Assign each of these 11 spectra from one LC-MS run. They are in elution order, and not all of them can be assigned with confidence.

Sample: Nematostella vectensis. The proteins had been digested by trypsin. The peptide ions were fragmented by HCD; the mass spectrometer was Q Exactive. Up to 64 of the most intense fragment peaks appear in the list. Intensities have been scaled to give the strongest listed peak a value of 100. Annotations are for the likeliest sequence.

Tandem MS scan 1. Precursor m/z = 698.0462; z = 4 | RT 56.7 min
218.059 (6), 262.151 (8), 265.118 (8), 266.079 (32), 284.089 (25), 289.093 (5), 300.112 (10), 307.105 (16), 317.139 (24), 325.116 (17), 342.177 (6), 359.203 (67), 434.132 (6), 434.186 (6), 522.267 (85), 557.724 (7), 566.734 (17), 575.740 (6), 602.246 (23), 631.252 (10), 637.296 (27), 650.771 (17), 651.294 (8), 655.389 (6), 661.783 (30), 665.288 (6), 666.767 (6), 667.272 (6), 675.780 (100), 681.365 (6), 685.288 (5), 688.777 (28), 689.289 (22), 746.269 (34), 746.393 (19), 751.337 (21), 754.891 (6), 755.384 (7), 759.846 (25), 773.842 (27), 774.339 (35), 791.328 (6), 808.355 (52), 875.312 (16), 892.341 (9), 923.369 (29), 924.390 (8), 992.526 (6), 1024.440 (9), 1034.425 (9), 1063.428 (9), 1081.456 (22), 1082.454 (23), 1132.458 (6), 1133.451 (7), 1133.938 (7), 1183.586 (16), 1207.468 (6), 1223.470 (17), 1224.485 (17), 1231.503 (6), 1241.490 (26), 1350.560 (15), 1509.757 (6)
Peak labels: y2 +SR at 262.151, y3 +P at 359.203, y4 +Y at 522.267, y5 +D at 637.296, y6 +N at 751.337, y7 +G at 808.355, y9 +TD at 1024.440, y10 +G at 1081.456, y11 +C(+57.02) at 1241.490, b2 +C(+57.02)R at 317.139, b6 at 746.269, b7 +E at 875.312, b9 +KE at 1132.458, b9 2+ at 566.734, b10 2+ +A at 602.246, b11 +F at 1350.560, b11 2+ at 675.780, b13 2+ +PV at 773.842, b20 2+ at 1133.451, y3-NH3 at 342.177, y7-NH3 at 791.328, y11-H2O at 1223.470, y12-H2O 2+ at 661.783, b2-NH3 at 300.112, b9-H2O 2+ at 557.724, b11-NH3 2+ at 667.272, b16-NH3 2+ at 924.390, int. C(+57.02)G at 218.059, int. C(+57.02)GTD at 434.132, b13 2+ M+1 at 774.339, y10 M+1 at 1082.454
Possible sequences:
1. C(+57.02)RPC(+57.02)GDEKEAFPVC(+57.02)GTDGNDYPSR at M+2 (prob. 99%)
From protein: Uncharacterized protein (NEMVEDRAFT_v1g196524, A7RFR0) | Order taken from the database: C1-R2, P3-D6, K8-E9, P12-V13, T16-D17, S23-R24

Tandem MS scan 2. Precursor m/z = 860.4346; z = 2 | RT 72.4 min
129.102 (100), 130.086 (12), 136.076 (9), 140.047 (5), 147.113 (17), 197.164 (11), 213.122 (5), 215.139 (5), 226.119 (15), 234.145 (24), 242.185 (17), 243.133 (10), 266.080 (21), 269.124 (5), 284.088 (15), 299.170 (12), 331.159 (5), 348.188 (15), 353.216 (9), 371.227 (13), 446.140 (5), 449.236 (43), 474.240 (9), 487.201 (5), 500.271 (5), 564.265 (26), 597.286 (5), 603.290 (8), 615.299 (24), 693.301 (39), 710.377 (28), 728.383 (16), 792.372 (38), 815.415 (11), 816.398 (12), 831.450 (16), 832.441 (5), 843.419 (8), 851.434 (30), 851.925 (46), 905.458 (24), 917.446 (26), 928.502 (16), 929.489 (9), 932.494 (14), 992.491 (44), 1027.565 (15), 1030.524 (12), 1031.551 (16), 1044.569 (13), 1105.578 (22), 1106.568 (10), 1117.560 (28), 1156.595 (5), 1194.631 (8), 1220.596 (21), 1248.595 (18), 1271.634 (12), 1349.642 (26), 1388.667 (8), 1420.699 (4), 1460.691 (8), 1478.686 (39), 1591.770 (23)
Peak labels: y4 at 474.240, y5 +E at 603.290, y7 +NV at 816.398, y8 +T at 917.446, y9 +I at 1030.524, y10 +S at 1117.560, y11 +M at 1248.595, y12 +T at 1349.642, y13 +A at 1420.699, b3 +IAN at 299.170
Possible sequences:
1. IANATMSITNVENANR at M+1 (prob. 90%)
From protein: Band 7 domain-containing protein (NEMVEDRAFT_v1g98373, A7RZ14) | Order taken from the database: I1-N3, N10-V11, N13-R16

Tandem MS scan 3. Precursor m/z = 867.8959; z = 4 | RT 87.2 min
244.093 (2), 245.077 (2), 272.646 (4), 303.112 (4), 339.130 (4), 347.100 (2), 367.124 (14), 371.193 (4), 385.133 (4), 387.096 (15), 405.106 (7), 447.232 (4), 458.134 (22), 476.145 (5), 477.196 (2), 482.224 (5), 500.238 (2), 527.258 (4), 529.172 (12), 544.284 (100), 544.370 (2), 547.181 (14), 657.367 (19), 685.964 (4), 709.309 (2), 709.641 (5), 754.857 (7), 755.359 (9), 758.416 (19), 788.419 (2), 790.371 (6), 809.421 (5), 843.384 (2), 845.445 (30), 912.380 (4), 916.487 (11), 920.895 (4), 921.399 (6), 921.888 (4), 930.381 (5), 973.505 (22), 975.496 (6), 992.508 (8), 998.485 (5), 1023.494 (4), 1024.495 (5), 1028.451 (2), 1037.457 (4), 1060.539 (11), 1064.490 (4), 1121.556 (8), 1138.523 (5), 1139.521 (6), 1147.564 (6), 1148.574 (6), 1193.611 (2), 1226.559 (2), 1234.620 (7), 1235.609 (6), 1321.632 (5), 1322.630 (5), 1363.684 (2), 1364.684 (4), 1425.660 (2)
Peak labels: y4 at 447.232, y5 +P at 544.284, y5 2+ at 272.646, y6 +L at 657.367, y7 +T at 758.416, y8 +S at 845.445, b2 +ED at 245.077, b3 +C(+57.02) at 405.106, b4 +A at 476.145, b5 +A at 547.181, y5-NH3 at 527.258, y22-H2O 2+ at 1024.495, b3-H2O at 387.096, b4-H2O at 458.134, b5-H2O at 529.172, int. C(+57.02)AA at 303.112, int. DC(+57.02)A at 347.100
Possible sequences:
1. EDC(+57.02)AAPLGM(+15.99)TDHSIADSSITASSSSGGSTLPSQGR at M+2 (prob. 90%)
From protein: Uncharacterized protein (NEMVEDRAFT_v1g247592, A7SV43) | Order taken from the database: E1-D2, P6-G27, S32-R35

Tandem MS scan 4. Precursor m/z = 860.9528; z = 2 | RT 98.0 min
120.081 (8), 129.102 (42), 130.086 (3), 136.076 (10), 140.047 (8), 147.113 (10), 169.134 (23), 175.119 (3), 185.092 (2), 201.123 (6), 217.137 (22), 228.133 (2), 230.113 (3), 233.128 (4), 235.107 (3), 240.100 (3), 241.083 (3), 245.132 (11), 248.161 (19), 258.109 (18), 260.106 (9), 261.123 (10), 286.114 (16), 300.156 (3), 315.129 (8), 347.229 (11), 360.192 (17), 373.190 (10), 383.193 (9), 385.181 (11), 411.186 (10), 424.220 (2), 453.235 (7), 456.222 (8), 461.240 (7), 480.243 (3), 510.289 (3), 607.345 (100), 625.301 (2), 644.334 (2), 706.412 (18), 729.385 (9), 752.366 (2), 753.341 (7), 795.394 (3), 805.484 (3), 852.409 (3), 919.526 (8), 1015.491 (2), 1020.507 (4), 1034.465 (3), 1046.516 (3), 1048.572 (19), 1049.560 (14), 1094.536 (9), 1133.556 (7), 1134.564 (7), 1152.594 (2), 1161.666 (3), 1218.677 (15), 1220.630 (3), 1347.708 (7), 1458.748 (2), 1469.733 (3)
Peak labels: y1 +K at 147.113, y2 +T at 248.161, y3 +V at 347.229, y4 +Y at 510.289, y5 +P at 607.345, y6 +V at 706.412, y7 +V at 805.484, y8 +N at 919.526, y9 +E at 1048.572, y10 +I at 1161.666, y11 +G at 1218.677, y12 +E at 1347.708, b2 +LM at 245.132, b3 +Q at 373.190, y1-H2O at 129.102, y1-NH3 at 130.086, y13-NH3 at 1458.748, y13-H2O 2+ at 729.385, y14-NH3 2+ at 795.394, a2 at 217.137, int. VT at 201.123, int. QE-CO at 230.113, int. PY-CO at 233.128, int. QE-H2O at 240.100, int. QE at 258.109, int. MQ at 260.106, int. PY at 261.123, int. EGI at 300.156, int. QEG at 315.129, int. VPY at 360.192, int. PYVT at 461.240, immonium Y at 136.076
Possible sequences:
1. LMQEGIENVVPYVTK at M+1 (prob. 99%)
From protein: tRNA (cytosine(34)-C(5))-methyltransferase (NEMVEDRAFT_v1g20689, A7SAM8) | Order taken from the database: L1-M2

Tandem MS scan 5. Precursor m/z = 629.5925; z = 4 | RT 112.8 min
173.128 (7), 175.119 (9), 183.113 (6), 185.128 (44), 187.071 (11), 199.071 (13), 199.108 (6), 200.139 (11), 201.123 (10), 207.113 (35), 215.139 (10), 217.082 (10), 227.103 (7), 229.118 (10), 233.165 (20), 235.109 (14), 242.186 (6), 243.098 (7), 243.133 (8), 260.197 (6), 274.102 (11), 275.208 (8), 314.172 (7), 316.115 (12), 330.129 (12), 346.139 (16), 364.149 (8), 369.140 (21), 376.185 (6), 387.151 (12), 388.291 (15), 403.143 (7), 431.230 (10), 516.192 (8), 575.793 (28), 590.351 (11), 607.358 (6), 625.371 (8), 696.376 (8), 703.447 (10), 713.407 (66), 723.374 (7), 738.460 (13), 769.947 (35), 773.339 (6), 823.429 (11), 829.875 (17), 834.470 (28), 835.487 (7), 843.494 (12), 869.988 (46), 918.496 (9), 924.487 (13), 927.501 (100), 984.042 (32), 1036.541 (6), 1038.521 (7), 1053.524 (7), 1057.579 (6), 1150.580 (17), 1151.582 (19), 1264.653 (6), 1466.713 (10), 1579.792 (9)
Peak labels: y2 +KK at 275.208, y3 +L at 388.291, y5 +SD at 590.351, y13 2+ at 713.407, y14 2+ +L at 769.947, y15 2+ +E at 834.470, y16 2+ +A at 869.988, y17 2+ +D at 927.501, y18 2+ +I at 984.042, y19 2+ +F at 1057.579, b2 +AL at 185.128, b3 +E at 314.172, y17-H2O 2+ at 918.496, int. SL-CO at 173.128, int. SL-H2O at 183.113, int. DA at 187.071, int. ES-H2O at 199.071, int. SL at 201.123, int. SF-CO at 207.113, int. LE-CO at 215.139, int. ES at 217.082, int. ID at 229.118, int. SF at 235.109, int. LK at 242.186, int. LE at 243.133, int. DAE at 316.115, int. ESF-H2O at 346.139, int. ESF at 364.149, int. FID at 376.185
Possible sequences:
1. ALESFIDAELPRPSLGDLSDLKK at M+1 (prob. 99%)
From protein: Sorting nexin-8 (NEMVEDRAFT_v1g248001, A7SXR2) | Order taken from the database: A1-L2, P11-L18, S19-D20

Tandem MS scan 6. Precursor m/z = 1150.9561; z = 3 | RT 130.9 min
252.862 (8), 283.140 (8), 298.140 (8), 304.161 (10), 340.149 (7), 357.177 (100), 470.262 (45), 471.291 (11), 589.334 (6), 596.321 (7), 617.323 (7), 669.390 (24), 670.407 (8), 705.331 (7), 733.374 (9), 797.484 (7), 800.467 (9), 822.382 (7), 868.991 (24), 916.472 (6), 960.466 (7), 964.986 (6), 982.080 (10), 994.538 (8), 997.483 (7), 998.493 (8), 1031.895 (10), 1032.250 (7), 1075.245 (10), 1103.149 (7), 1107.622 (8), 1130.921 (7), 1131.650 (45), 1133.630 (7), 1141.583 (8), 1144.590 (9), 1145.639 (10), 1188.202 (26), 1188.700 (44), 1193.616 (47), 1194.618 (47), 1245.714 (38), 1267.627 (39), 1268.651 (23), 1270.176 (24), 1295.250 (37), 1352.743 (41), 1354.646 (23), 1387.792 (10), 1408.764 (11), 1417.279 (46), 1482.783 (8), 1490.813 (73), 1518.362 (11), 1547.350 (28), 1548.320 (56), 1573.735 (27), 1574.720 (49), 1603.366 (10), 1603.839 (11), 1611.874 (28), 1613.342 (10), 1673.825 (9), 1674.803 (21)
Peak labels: y4 at 471.291, y6 +PT at 669.390, y7 +K at 797.484, y15 2+ at 800.467, y16 2+ +H at 868.991, y18 2+ +LL at 982.080, y20 2+ +EI at 1103.149, y21 2+ +G at 1131.650, y22 2+ +L at 1188.202, y23 2+ +D at 1245.714, y24 2+ +V at 1295.250, y25 2+ +D at 1352.743, y26 2+ +E at 1417.279, y27 2+ +F at 1490.813, y28 2+ +L at 1547.350, y29 2+ +E at 1611.874, b3 +NIE at 357.177, b4 +L at 470.262, b5 +F at 617.323, b8 +EDV at 960.466, y26-NH3 2+ at 1408.764, y29-NH3 2+ at 1603.366, b3-NH3 at 340.149, b21-NH3 2+ at 1144.590, a5 at 589.334, y22 2+ M+1 at 1188.700
Possible sequences:
1. NIELFEDVDLGEILLHNVGLAGYKKPTPVQK at M+1 (prob. 99%)
From protein: RNA helicase (NEMVEDRAFT_v1g235676, A7SM49) | Order taken from the database: N1-I2, E12-I13, N17-K24, P26-T27, P28-K31

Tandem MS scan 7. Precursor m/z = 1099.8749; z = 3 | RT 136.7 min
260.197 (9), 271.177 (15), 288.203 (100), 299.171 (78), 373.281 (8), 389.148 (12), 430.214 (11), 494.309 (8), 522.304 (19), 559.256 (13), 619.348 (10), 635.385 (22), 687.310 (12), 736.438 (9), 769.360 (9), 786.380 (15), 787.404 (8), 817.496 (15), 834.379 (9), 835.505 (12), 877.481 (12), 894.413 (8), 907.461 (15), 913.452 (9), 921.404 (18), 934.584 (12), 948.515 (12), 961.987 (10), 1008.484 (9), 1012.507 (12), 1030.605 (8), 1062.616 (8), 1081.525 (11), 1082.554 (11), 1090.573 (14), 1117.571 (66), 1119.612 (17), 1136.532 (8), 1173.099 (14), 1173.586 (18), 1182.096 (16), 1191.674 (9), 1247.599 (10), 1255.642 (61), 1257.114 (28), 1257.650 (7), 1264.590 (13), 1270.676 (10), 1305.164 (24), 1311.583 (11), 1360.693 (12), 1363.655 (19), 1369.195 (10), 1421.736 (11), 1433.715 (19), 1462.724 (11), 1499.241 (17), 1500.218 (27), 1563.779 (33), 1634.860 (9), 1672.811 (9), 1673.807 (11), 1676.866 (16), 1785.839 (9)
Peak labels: y2 +LR at 288.203, y7 at 877.481, y8 +A at 948.515, y14 at 1672.811, y16 2+ +HL at 961.987, y17 2+ +T at 1012.507, y19 2+ +PL at 1117.571, y20 2+ +E at 1182.096, y21 2+ +F at 1255.642, y22 2+ +V at 1305.164, y23 2+ +Q at 1369.195, y24 2+ +E at 1433.715, y25 2+ +M at 1499.241, b3 +NAL at 299.171, b4 +M at 430.214, b5 +E at 559.256, b6 +Q at 687.310, b7 +V at 786.380, y9-H2O 2+ at 522.304, y20-H2O 2+ at 1173.099, y20-NH3 2+ at 1173.586, y23-NH3 2+ at 1360.693, b7-NH3 at 769.360, a3 at 271.177, int. MEQ at 389.148, y14 M+1 at 1673.807
Possible sequences:
1. NALMEQVFEPLTHLC(+57.02)QEHGLAFEVVDLR at M+2 (prob. 90%)
From protein: NACHT domain-containing protein (NEMVEDRAFT_v1g94204, A7RUS0) | Order taken from the database: N1-L3, P10-L11, H13-L14, C15-L20, F22-D26, L27-R28

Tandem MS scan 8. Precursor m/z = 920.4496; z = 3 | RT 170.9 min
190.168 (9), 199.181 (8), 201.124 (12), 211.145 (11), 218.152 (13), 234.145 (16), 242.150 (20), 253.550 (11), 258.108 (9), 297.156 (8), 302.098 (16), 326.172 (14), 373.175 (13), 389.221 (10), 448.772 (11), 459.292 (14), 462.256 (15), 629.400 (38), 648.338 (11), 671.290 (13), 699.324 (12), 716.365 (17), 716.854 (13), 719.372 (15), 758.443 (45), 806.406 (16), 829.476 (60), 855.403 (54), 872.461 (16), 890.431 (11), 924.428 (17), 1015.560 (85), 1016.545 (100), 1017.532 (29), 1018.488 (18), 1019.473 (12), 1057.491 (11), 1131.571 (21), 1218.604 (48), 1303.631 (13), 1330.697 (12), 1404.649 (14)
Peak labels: y2 +SK at 234.145, y4 +LD at 462.256, y5 +W at 648.338, y6 +A at 719.372, y7 +S at 806.406, y9 +PL at 1016.545, y10 +D at 1131.571, y11 +S at 1218.604, y13 +DA at 1404.649, b3 +ADD at 302.098, b7 at 699.324, b10 +TQE at 1057.491, int. ADA at 258.108, int. DPL at 326.172
Possible sequences:
1. ADDVQAVTQELLADASDPLSAWLDSK at M+1 (prob. 85%)
From protein: Cysteine--tRNA ligase, cytoplasmic (NEMVEDRAFT_v1g159064, A7RID2) | Order taken from the database: A1-D3, V4-V7, T8-E10, L11-A13, D14-A15, P18-L19, L23-D24, S25-K26

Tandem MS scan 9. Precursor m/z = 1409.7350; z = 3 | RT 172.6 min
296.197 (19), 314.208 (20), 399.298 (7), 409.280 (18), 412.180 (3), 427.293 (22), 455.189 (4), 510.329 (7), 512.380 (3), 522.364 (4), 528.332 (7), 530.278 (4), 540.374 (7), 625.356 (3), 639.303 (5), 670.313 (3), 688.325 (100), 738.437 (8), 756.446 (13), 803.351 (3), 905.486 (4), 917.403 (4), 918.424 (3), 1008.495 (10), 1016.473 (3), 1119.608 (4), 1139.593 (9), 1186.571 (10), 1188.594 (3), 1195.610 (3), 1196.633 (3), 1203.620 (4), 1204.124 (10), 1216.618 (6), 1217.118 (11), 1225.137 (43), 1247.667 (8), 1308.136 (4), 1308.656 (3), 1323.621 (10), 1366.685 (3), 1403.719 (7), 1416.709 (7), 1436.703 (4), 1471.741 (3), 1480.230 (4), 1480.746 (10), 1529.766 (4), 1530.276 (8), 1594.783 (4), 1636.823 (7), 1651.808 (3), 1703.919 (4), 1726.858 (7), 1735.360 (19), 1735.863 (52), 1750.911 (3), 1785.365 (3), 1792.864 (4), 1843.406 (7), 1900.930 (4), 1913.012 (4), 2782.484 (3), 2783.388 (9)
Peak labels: y8 at 688.325, y9 +D at 803.351, y10 +N at 917.403, y11 +V at 1016.473, y13 +GL at 1186.571, y14 +H at 1323.621, y15 +L at 1436.703, y17 +SL at 1636.823, y19 +YL at 1913.012, y28 2+ at 1480.230, y29 2+ +V at 1529.766, y33 2+ at 1735.360, y34 2+ +D at 1792.864, y35 2+ +T at 1843.406, b3 +LLS at 314.208, b4 +L at 427.293, b5 +L at 540.374, b7 +TD at 756.446, y8-H2O at 670.313, y28-NH3 2+ at 1471.741, y33-NH3 2+ at 1726.858, b3-H2O at 296.197, b4-H2O at 409.280, b5-H2O at 522.364, b7-H2O at 738.437, a4 at 399.298, a5 at 512.380, int. PANE at 412.180, int. PGGAGD at 455.189, int. PANEVQ at 639.303, y29 2+ M+1 at 1530.276, y33 2+ M+1 at 1735.863
Possible sequences:
1. LLSLLTDPANEVQTVQQAYEVYLSLLHGLVNDPGGAGDSK at M+2 (prob. 80%)

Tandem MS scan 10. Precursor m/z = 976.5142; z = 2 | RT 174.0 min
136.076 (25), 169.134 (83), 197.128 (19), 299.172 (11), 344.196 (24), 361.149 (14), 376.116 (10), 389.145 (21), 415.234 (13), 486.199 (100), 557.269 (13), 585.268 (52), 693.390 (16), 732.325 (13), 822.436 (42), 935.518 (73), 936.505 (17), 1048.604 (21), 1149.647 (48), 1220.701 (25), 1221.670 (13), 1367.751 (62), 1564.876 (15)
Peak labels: y6 at 693.390, y7 +E at 822.436, y8 +I at 935.518, y9 +I at 1048.604, y10 +T at 1149.647, y11 +A at 1220.701, y12 +F at 1367.751, b4 at 389.145, b5 +P at 486.199, b6 +V at 585.268, b7 +F at 732.325, a4 at 361.149, a6 at 557.269, int. PV-CO at 169.134, int. PV at 197.128, int. FPV at 344.196, int. PVFA at 415.234
Possible sequences:
1. SN(-17.03)GFPVFATIIEANFITK (prob. 70%)

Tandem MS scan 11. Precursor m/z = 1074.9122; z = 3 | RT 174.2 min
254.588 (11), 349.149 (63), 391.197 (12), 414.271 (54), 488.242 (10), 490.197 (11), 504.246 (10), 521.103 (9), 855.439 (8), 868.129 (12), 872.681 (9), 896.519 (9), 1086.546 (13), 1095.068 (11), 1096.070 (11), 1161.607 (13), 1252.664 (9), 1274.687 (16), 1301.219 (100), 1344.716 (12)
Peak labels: y4 at 414.271, y10 at 1161.607, y11 +L at 1274.687, y23 2+ at 1252.664, y24 2+ +P at 1301.219, y25 2+ +S at 1344.716, b3 +ANY at 349.149, int. NYL at 391.197
Possible sequences:
1. ANYLASPPLC(+57.02)IAYAIAGTVLIDFEKDPLGK at M+2 (prob. 60%)